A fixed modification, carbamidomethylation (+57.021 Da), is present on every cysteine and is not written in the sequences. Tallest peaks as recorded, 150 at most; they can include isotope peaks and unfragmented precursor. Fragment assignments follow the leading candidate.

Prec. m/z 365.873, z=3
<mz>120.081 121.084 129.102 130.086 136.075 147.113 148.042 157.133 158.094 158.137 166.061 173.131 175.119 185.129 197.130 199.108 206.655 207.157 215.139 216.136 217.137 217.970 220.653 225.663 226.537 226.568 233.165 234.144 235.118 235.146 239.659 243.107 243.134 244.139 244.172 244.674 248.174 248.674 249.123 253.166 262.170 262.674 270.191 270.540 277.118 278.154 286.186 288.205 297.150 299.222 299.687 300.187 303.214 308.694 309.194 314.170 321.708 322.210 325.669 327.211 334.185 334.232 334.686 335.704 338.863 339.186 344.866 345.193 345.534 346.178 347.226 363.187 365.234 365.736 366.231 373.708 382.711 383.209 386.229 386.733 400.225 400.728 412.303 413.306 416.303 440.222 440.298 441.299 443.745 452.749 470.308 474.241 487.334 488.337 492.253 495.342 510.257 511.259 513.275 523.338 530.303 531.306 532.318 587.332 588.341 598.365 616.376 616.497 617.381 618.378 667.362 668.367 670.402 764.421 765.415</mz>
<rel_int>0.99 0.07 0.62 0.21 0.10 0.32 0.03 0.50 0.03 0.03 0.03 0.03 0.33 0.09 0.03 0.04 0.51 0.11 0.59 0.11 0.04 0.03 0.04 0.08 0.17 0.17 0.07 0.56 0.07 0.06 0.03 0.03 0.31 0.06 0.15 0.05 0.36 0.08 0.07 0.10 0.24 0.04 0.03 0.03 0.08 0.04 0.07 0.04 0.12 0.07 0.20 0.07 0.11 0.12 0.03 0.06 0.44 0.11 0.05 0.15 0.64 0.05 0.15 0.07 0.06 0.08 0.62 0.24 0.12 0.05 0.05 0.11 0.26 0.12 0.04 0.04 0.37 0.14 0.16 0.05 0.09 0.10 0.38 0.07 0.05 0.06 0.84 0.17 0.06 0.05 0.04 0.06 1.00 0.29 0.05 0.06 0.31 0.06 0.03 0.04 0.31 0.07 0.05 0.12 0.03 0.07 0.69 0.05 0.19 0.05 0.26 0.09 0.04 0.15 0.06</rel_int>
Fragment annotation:
- 175.119: y1
- 288.205: y2
- 530.303: y4
- 667.362: y5
- 334.185: y5++
- 764.421: y6
- 382.711: y6++
- 185.129: b2
- 158.094: y1-NH3
- 270.191: y2-H2O
- 513.275: y4-NH3
- 325.669: y5-NH3++
- 157.133: a2
- 120.081: Imm-F
- 121.084: Imm-F iso1
- 158.137: a2 iso1
- 334.686: y5++ iso1
- 383.209: y6++ iso1
- 531.306: y4 iso1
- 668.367: y5 iso1
Potential peptides:
1) ALFPHNQLR (confident, 99%)
Mods: none
Theoretical neutral mass: 1094.5985 Da
Share of listed intensity explained: 23%
Cleavages seen: 6 of 8
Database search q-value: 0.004
Protein match: DUF1015 domain-containing protein (Ferpe_0324, H9UAC2)
Protein positions: 242-250
Specificity: one end was not made by the enzyme
Stretches of unproven order: A1-L2, N6-Q7

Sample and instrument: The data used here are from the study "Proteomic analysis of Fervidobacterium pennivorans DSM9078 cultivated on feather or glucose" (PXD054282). The sample was prepared from Fervidobacterium pennivorans DSM 9078. Experimental condition: strain: DSM 9078; genome: CP003260. Cleavage enzyme: trypsin. The experiment used Orbitrap Exploris 480 as its mass spectrometer.